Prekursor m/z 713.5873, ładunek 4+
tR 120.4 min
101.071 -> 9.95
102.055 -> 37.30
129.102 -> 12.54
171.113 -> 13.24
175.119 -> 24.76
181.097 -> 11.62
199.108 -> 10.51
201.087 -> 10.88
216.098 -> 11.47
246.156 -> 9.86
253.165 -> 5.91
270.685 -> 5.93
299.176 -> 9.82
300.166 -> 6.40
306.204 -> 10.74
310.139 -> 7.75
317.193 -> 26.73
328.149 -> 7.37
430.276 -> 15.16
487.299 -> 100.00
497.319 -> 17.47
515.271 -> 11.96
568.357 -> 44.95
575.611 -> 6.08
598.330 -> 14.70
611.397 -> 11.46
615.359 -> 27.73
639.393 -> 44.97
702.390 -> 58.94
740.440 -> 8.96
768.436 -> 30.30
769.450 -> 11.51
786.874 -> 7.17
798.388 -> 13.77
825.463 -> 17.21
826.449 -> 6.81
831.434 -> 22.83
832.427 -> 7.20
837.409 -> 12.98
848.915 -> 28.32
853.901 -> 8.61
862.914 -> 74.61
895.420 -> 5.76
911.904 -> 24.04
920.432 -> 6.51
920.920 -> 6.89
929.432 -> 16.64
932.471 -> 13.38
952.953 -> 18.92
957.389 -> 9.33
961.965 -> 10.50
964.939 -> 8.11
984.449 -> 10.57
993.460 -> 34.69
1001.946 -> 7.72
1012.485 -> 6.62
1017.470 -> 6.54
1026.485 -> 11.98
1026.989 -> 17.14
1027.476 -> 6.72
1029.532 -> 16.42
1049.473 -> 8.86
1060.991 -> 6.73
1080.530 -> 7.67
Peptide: LRGAVAAEGAS[+79.9663]DTEREEPTESQGLAAR (prob. 0.95)
Modified residues: phosphorylation on S11
Theoretical neutral mass: 2850.3145 Da
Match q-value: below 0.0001
Protein match: PHD and RING finger domain-containing protein 1 (PHRF1, Q9P1Y6)
Protein positions: 905-931
Observed mass: 2850.320 Da
Fragment ions: 175.119 y1, 246.156 y2, 317.193 y3, 430.276 y4, 487.299 y5, 615.359 y6, 702.390 y7, 831.434 y8, 932.471 y9, 1029.532 y10, 515.271 y10 2+, 837.409 y15 2+, 497.319 b5, 568.357 b6, 639.393 b7, 768.436 b8, 825.463 b9, 911.904 b17 2+, 300.166 y3-NH3, 598.330 y6-NH3, 929.432 y17-H3PO4 2+, 993.460 y19-H3PO4 2+, 253.165 b2-NH3, 798.388 b16-H3PO4 2+, 862.914 b17-H3PO4 2+, 961.965 b19-H3PO4 2+, 1001.946 b19-H2O 2+, 1026.485 b20-H3PO4 2+, 611.397 a7, 740.440 a8, 171.113 AV internal, 181.097 PT-H2O internal, 199.108 PT internal, 201.087 AE internal, 216.098 SQ internal, 310.139 EPT-H2O internal, 328.149 EPT internal, 101.071 Q immonium, 102.055 E immonium, 1026.989 b20-H3PO4 2+ M+1

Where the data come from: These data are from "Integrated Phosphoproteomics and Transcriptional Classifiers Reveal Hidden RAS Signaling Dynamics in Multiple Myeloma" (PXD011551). The sample was sourced from Homo sapiens. Sample conditions: health: multiple myeloma; strain: AMO-1; extract: phosphopeptide enrichment (Fe3+-IMAC). Digest: trypsin. Fragmentation was carried out by HCD, with Q Exactive Plus as the instrument.